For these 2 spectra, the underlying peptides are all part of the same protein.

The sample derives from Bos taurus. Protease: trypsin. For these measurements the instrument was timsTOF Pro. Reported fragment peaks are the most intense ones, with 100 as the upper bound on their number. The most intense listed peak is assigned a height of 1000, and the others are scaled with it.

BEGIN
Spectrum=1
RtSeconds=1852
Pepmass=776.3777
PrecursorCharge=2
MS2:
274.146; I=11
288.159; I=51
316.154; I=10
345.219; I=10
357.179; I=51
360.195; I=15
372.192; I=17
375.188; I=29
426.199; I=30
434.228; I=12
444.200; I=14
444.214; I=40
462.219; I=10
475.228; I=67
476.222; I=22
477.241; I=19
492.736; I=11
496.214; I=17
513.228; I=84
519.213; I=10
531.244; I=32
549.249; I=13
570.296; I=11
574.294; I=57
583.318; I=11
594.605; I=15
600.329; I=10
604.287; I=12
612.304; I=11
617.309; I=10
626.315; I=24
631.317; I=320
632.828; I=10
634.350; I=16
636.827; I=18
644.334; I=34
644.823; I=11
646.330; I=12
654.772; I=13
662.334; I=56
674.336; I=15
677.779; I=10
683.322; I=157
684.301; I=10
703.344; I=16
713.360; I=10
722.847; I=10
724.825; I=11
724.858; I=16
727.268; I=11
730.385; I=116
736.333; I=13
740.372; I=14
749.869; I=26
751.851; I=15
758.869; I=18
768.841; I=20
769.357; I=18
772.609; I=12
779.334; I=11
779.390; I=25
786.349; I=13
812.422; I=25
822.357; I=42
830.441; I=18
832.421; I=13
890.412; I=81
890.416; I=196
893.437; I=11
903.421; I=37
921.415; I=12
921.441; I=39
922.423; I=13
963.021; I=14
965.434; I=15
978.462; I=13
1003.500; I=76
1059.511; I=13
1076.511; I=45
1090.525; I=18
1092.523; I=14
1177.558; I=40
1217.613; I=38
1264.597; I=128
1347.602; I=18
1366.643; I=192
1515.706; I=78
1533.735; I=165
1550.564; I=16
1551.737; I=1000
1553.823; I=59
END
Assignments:
y3 +ANR 360.195
y4 +D 475.228
y5 +V 574.294
y6 +G 631.317
y7 +V 730.385
y8 +C(cam) 890.416
y9 +L 1003.500
y10 +S 1090.525
y11 +S 1177.558
y12 +S 1264.597
y13++ +T 683.322
b3 +SVT 288.159
b4 +S 375.188
b5 +S 462.219
b6 +S 549.249
b7 +L 662.334
b8 +C(cam) 822.357
b9 +V 921.441
b10 +G 978.462
y7-NH3 713.360
b4-H2O 357.179
b5-H2O 444.214
b6-H2O 531.244
b7-H2O 644.334
b9-H2O 903.421
b11-H2O 1059.511
a5 434.228
a9 893.437
prec 1551.737
Peptide matches: {"SVTSSSLC(cam)VGVDANR": "99%"}

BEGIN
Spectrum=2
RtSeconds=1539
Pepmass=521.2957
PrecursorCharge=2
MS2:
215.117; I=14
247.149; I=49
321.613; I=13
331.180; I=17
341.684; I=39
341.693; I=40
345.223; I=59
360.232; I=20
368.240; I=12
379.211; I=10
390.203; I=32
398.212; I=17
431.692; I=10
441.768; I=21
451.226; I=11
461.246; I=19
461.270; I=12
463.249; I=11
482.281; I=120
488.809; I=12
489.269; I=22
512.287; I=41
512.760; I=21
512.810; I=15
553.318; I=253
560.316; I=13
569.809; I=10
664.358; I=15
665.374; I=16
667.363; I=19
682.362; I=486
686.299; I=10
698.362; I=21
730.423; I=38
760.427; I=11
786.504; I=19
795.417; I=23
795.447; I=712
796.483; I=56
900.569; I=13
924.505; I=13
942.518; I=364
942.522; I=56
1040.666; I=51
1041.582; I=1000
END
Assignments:
y3 +GIR 345.223
y4 +H 482.281
y5 +A 553.318
y6 +E 682.362
y6++ 341.684
y7 +L 795.447
y8 +F 942.518
b2 +VF 247.149
b3 +L 360.232
b4 +E 489.269
b5 +A 560.316
y6-H2O 664.358
y8-H2O 924.505
y8-NH3++ 463.249
prec-H2O++ 512.287
prec 1041.582
internal-AHGI 379.211
internal-FLE 390.203
internal-LEAH 451.226
Peptide matches: {"VFLEAHGIR": "99%"}

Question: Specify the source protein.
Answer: Carboxypeptidase A1 (CPA1, P00730).

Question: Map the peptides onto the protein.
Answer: VFLEAHGIR (77-85), SVTSSSLCVGVDANR (241-255).

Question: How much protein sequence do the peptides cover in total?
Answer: Sequence coverage is 6% (24 of 419 residues).